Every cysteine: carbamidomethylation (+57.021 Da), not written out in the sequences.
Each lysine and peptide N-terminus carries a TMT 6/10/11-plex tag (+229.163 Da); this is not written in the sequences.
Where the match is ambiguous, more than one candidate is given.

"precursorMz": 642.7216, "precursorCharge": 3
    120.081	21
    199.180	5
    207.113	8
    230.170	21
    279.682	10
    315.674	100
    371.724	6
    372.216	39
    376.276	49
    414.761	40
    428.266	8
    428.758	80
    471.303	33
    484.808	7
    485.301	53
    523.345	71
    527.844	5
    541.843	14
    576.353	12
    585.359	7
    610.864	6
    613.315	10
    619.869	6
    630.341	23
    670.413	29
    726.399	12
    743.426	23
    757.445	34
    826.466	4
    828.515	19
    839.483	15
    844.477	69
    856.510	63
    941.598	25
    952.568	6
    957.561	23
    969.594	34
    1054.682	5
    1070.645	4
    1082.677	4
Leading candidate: REDLLIISSFFK (99%)
Modifications: only the fixed ones
Calculated monoisotopic mass: 1925.1392 Da
Error: +2.0 ppm
Share of listed intensity explained: 87%
Bond coverage: 9 of 11
From protein: Transport and Golgi organization protein 1 homolog (MIA3, Q5JRA6)
Order taken from the database: R1-D3
Assignments:
ion	m/z
immonium F	120.081
tag ion	230.170
b3++	315.674
b4++	372.216
y1	376.276
b5++	428.758
b6++	485.301
y2	523.345
b7++	541.843
b8-H2O++	576.353
b8++	585.359
b3-NH3	613.315
b9-H2O++	619.869
b3	630.341
y3	670.413
b4-NH3	726.399
b4	743.426
y4	757.445
y5-H2O	826.466
a5	828.515
b5-NH3	839.483
y5	844.477
b5	856.510
a6	941.598
b6-NH3	952.568
y6	957.561
b6	969.594
a7	1054.682
y7	1070.645
b7	1082.677

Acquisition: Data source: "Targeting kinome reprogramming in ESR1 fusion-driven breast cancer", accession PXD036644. The study's record names Homo sapiens and Mus musculus. Recorded for this sample: material: patient-derived xenograft tumor; clinical group: ER-positive breast cancer; fraction: 04. The protease here was trypsin. Instrument: LTQ Orbitrap, HCD.